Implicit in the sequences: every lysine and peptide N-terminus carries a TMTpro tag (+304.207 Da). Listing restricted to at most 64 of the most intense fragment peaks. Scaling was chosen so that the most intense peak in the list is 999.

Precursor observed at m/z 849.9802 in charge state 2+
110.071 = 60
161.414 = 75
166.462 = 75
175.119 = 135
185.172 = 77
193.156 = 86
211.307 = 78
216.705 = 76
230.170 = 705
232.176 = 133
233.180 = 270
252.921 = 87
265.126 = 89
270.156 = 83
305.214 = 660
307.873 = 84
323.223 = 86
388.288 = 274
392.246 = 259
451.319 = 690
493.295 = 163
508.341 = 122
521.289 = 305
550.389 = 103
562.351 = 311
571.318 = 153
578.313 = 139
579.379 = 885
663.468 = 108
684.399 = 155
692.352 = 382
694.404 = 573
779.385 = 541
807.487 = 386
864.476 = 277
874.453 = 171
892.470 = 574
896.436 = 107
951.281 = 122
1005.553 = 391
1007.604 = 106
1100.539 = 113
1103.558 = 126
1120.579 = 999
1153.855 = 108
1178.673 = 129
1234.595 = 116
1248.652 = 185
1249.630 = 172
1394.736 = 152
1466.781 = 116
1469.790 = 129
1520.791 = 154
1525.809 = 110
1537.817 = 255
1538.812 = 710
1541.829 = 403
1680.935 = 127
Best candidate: SEGNSLLDQK (almost certain, 99%)
Modified residues: only the fixed ones | Chemical formula: C60[13C]14H125N15[15N]4O25 | Theoretical neutral mass: 1697.9445 Da | Backbone bonds with an ion: 9 of 9 | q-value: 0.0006 | Source protein: Cingulin-like protein 1 (Cgnl1, Q6AW69) | Precursor neutral mass: 1697.946 Da | Stretches of unproven order: none
Ion assignments:
305.214  cleaved tag
392.246  b1
451.319  y1
493.295  a2
521.289  b2
562.351  y2-NH3
578.313  b3
579.379  y2
692.352  b4
694.404  y3
779.385  b5
807.487  y4
864.476  a6
874.453  b6-H2O
892.470  b6
1005.553  b7
1007.604  y6
1103.558  b8-NH3
1120.579  b8
1178.673  y8

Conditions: The sample comes from Mus musculus. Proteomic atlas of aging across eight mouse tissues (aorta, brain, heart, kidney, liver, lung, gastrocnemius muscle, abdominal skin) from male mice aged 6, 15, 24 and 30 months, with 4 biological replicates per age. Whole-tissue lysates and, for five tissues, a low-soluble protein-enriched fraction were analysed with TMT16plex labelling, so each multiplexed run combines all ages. Recorded for this sample: strain: C57BL/6J; genotype: wild type; mixed in run: ages 6, 15, 24 and 30 months. Proteins were proteolysed with trypsin. Data were collected on Orbitrap Fusion Lumos.